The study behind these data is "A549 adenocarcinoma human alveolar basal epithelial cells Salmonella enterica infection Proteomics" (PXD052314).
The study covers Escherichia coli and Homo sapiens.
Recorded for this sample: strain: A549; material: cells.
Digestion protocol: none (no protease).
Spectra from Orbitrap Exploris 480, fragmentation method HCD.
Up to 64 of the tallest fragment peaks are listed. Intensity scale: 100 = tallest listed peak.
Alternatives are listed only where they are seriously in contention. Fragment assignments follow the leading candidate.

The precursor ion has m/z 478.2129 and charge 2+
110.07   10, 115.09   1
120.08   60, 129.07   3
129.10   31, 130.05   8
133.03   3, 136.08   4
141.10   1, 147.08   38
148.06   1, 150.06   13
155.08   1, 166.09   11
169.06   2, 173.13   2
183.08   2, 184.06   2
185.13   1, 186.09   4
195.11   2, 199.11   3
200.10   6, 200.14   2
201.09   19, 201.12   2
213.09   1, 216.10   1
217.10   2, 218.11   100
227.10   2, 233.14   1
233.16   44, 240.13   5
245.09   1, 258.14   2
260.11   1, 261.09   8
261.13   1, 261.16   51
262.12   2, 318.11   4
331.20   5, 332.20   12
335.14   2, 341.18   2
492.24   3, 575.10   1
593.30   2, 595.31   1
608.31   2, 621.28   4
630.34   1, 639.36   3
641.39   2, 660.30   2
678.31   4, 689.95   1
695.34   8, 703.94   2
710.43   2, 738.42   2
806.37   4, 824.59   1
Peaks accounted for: {"y1": 150.06, "y3": 335.14, "b2": 258.14, "b4": 492.24, "b5": 621.28, "b6": 678.31, "b7": 806.37, "y2-H2O": 260.11, "y2-NH3": 261.09, "y3-NH3": 318.11, "b2-H2O": 240.13, "b6-H2O": 660.30, "a5": 593.30, "immonium F": 120.08}
ID: KESFEGQM
Estimated confidence: secure, 99%
Mods: none; Chemical formula: C40H62N10O15S; Backbone bonds with an ion: 5 of 7; Protein match: Proteasome subunit alpha type-2 (PSMA2, P25787); Location: 196-203; Organism: Homo sapiens; Neutral mass: 954.411 Da; Stretches of unproven order: K1-E2, S3-F4